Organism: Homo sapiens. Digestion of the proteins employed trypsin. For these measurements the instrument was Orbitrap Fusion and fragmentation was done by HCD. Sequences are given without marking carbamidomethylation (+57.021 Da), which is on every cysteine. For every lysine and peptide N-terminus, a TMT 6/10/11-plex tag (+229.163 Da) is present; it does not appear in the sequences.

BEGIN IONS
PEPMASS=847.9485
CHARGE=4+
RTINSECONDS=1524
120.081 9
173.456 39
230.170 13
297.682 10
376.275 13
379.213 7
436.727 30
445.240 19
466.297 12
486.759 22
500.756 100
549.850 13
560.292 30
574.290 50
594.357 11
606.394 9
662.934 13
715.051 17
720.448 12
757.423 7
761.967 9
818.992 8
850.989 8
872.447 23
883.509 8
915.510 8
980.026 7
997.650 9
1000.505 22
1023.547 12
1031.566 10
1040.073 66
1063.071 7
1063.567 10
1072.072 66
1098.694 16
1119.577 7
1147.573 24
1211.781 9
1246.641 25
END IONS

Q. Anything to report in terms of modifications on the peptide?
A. Yes, it bears oxidation on M14.

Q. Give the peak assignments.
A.
mz,ion
376.275,y1 +K
997.650,y4 +TYK
1098.694,y5 +T
549.850,y5^2+
1211.781,y6 +L
606.394,y6^2+
662.934,y7^2+ +L
720.448,y8^2+ +D
850.989,y10^2+ +NM(ox)
915.510,y11^2+ +E
980.026,y12^2+ +E
1023.547,y13^2+ +S
1072.072,y14^2+ +P
715.051,y14^3+
466.297,b2 +VH
594.357,b3 +Q
297.682,b3^2+
757.423,b4 +Y
379.213,b4^2+
872.447,b5 +D
436.727,b5^2+
1000.505,b6 +Q
500.756,b6^2+
1147.573,b7 +F
574.290,b7^2+
1246.641,b8 +V
818.992,y10-CH4SO^2+
883.509,y11-CH4SO^2+
1040.073,y14-CH4SO^2+
1063.071,y14-H2O^2+
1063.567,y14-NH3^2+
1119.577,a7
120.081,F immonium
230.170,cleaved tag

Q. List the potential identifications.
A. VHQYDQFVPSEENM(ox)DLLTTYKK, 0.99

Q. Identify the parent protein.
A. Stabilizer of axonemal microtubules 1 (SAXO1, Q8IYX7), residues 86 to 107.

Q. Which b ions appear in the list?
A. b2, b3, b4, b5, b6, b7 and b8.